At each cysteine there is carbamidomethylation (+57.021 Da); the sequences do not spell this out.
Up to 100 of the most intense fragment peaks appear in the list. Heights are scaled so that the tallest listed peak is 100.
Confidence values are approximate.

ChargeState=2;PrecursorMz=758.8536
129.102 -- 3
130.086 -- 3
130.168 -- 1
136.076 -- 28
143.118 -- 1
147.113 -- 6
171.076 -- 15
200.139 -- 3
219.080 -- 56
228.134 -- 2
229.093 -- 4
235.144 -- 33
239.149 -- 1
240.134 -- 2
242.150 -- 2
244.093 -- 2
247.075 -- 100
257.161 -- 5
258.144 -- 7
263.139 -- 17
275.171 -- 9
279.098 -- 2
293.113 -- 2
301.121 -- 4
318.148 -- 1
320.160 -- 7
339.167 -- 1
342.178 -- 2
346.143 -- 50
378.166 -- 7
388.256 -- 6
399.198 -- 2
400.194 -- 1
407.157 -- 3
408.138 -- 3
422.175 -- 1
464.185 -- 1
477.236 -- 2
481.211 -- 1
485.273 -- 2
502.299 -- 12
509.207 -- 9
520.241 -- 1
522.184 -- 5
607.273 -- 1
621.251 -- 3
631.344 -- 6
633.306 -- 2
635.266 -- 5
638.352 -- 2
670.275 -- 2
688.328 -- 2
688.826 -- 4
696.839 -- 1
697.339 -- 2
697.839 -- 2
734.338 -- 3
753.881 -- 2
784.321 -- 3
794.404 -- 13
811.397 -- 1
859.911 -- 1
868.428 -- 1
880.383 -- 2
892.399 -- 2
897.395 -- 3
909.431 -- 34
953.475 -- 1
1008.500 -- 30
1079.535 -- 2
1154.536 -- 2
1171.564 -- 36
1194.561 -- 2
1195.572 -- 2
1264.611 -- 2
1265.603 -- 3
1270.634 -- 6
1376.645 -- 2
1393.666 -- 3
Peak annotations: y1-H2O+ 129.10 | y1-NH3+ 130.09 | imm(Y) 136.08 | y1+ 147.11 | internal-NI-CO 200.14 | a2+ 219.08 | internal-NI 228.13 | internal-VY-CO 235.14 | internal-IQ 242.15 | internal-EN 244.09 | b2+ 247.08 | y2-H2O+ 257.16 | y2-NH3+ 258.14 | internal-VY 263.14 | y2+ 275.17 | internal-DY 279.10 | internal-YE 293.11 | a3+ 318.15 | b3+ 346.14 | internal-YVD 378.17 | y3+ 388.26 | internal-YEN 407.16 | internal-DYE 408.14 | internal-VYVD 477.24 | a4+ 481.21 | y4-NH3+ 485.27 | y4+ 502.30 | b4+ 509.21 | internal-YENI 520.24 | internal-DYEN 522.18 | y5+ 631.34 | y6+ 794.40 | y7-NH3+ 892.40 | y7+ 909.43 | y8+ 1008.50 | y9-NH3+ 1154.54 | y9+ 1171.56 | y10+ 1270.63
Peptide candidates:
1. DMVYVDYENIQK (very high, 99%)
Matched intensity: 83% | Protein's organism: Psylliodes chrysocephalus | Order not shown by the fragments: D1-M2

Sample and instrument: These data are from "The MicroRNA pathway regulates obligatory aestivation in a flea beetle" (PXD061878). Sampled organism(s): Psylliodes chrysocephalus. Sample conditions: material: whole body, adult females (pool of 4). Protein digestion was performed with trypsin. Note that the data were acquired on Q Exactive with HCD fragmentation.